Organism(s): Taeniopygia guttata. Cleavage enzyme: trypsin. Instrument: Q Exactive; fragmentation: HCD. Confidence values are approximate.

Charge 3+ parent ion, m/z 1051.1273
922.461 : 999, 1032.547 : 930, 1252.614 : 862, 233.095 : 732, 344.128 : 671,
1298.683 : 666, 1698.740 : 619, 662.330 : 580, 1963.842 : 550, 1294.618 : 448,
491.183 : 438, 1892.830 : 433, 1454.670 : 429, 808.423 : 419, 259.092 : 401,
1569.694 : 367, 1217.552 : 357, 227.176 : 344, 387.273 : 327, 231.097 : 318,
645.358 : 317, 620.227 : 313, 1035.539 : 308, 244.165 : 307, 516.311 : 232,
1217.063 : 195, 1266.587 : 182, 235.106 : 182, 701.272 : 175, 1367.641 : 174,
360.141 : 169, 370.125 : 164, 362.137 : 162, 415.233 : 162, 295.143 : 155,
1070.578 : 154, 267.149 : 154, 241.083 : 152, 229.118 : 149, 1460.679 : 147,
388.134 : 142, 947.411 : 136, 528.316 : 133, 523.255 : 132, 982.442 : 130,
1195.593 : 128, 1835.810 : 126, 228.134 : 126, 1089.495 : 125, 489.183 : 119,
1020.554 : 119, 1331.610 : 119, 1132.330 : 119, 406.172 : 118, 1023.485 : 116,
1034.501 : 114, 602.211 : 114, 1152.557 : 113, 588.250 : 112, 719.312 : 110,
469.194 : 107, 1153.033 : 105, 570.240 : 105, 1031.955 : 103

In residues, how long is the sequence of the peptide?
27 residues in total.

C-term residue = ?
Arginine, R.

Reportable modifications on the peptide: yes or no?
Yes, it carries deamidation on N17 and carbamidomethylation on C19.

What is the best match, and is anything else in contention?
* MTEEEVEQLVAGHEDSN[+0.9840]GC[+57.0215]INYEELVR, 0.99

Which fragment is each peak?
922.461,y7
1252.614,y10
233.095,b2
344.128,b3-H2O
1698.740,y14
1963.842,y17
491.183,b4
1892.830,y16
1454.670,y12
808.423,y6
259.092,int EE
1569.694,y13
387.273,y3
231.097,int TE
645.358,y5
620.227,b5
1035.539,y8
516.311,y4
1217.063,y21^2
1266.587,y22^2
701.272,b6-H2O
1367.641,y11
360.141,int TEE
370.125,int EEE-H2O
362.137,b3
241.083,int EE-H2O
229.118,int EV
388.134,int EEE
982.442,y17^2
1195.593,y9
1835.810,y15
228.134,int IN
1089.495,b9
489.183,int TEEE
602.211,b5-H2O
1152.557,y20^2
719.312,y12-NH3^2
1031.955,y18^2

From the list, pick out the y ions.
y3, y4, y5, y6, y7, y8, y9, y10, y11, y12, y13, y14, y15, y16, y17, y18, y20, y21 and y22.

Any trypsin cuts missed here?
None.

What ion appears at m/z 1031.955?
The signal at m/z 1031.955 is annotated y18^2: the last 18 residues (VAGHEDSNGCINYEELVR), charge 2+.

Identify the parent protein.
Myosin light chain 6 (MYL6, A0A674H588), residues 121 to 147.